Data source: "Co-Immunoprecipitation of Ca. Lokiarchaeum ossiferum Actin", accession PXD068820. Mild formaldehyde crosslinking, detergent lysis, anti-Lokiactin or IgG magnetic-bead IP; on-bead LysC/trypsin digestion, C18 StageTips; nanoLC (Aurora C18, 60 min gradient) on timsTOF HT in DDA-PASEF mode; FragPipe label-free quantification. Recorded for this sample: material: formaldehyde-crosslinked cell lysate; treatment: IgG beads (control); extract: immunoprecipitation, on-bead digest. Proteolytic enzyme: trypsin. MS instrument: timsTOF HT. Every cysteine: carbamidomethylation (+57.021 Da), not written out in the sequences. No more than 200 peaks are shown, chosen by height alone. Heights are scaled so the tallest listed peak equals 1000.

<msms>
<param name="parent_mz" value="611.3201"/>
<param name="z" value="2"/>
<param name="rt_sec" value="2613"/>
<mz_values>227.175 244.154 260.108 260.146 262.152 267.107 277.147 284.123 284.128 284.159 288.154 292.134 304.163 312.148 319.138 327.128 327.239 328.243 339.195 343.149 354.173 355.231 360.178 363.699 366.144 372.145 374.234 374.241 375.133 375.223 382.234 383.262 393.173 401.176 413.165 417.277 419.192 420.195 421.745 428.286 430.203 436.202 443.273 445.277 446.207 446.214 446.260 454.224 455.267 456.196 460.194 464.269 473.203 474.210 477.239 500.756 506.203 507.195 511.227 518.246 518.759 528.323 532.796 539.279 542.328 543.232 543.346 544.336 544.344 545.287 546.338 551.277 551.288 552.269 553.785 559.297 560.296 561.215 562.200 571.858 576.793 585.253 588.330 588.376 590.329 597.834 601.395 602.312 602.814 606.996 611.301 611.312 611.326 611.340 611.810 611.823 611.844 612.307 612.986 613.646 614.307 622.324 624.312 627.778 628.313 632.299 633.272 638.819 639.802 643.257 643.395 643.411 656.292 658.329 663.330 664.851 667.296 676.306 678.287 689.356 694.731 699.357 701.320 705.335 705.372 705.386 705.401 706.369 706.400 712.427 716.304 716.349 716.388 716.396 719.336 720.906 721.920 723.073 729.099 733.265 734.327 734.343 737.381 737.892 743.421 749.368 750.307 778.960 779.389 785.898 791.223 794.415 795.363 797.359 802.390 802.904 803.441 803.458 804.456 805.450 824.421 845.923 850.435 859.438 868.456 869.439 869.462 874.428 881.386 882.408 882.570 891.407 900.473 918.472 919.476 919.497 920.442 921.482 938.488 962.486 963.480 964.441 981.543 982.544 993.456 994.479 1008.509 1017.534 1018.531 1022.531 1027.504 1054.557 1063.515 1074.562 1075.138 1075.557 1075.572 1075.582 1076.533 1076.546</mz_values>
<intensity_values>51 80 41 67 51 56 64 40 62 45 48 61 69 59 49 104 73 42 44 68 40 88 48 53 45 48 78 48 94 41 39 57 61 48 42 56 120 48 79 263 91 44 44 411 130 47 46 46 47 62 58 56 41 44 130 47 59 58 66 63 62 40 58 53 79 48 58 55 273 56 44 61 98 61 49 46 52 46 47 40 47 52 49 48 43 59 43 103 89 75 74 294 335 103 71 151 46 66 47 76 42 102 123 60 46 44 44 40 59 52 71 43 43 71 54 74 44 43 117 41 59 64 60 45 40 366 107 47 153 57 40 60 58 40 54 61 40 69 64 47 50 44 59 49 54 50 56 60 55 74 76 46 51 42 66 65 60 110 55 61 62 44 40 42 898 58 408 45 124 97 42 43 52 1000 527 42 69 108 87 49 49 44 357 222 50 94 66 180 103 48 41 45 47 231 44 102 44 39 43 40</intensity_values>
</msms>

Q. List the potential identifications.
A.
#1 FGVDCVVALNK, 99%

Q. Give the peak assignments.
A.
918.472  y8
919.476  y8 iso1
445.277  y4
611.312  p^2
544.344  y5
1074.562  y10
1017.534  y9
419.192  b4
678.287  b6
602.312  p-H2O^2
1018.531  y9 iso1
1075.557  y10 iso1
375.133  int VDC
602.814  p-H2O^2 iso1
374.234  y3
611.810  p^2 iso1
304.163  b3
612.307  p^2 iso2
803.441  y7
383.262  int VVAL
900.473  y8-H2O
401.176  b4-H2O
420.195  b4 iso1
500.756  y9-NH3^2
561.215  b5-H2O
1075.572  y10 iso1
643.411  y6

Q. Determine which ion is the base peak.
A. The signal at m/z 918.472 corresponds to y8, namely the last 8 residues (DCVVALNK), charge 1+.

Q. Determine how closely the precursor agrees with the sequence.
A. Expected m/z 611.3184; deviation +2.7 ppm.

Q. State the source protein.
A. formate--tetrahydrofolate ligase (NEF87_001147, A0ABY6HPN8), residues 370 to 380.

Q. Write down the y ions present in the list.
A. y3, y4, y5, y6, y7, y8, y9 and y10.